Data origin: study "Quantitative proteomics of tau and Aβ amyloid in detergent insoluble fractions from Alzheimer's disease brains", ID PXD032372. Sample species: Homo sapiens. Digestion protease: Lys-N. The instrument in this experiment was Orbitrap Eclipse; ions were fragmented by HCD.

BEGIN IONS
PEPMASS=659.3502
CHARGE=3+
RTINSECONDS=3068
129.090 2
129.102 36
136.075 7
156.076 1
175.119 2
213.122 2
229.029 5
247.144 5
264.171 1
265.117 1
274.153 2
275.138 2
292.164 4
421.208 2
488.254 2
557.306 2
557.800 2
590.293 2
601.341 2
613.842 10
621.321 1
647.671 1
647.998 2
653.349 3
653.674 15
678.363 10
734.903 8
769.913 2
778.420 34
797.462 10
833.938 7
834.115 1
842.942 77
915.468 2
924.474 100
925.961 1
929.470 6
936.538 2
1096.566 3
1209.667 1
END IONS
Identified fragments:
ion	m/z
Imm-Y	136.075
y1	175.119
a2	264.171
b2-H2O	274.153
b2-NH3	275.138
b2	292.164
b3	421.208
y4	488.254
y9 2+	557.306
b9 2+	590.293
y5	601.341
y10 2+	613.842
b5	621.321
p-H2O 3+	653.349
p-NH3 3+	653.674
y11 2+	678.363
y12 2+	734.903
y13-NH3 2+	769.913
y13 2+	778.420
y7	797.462
y14-H2O 2+	833.938
y14 2+	842.942
y15-H2O 2+	915.468
y15 2+	924.474
y8-NH3	936.538
y9-NH3	1096.566
Peptide matches:
1) KYESLELC[+57.0215]RPVLQQGR (confidence 99%)
Elemental formula: C85H142N26O26S
Monoisotopic mass: 1975.0309 Da
Cleavages seen: 11 of 15
Organism: Homo sapiens
Residues the ladder does not order: C8-R9, P10-V11, Q13-G15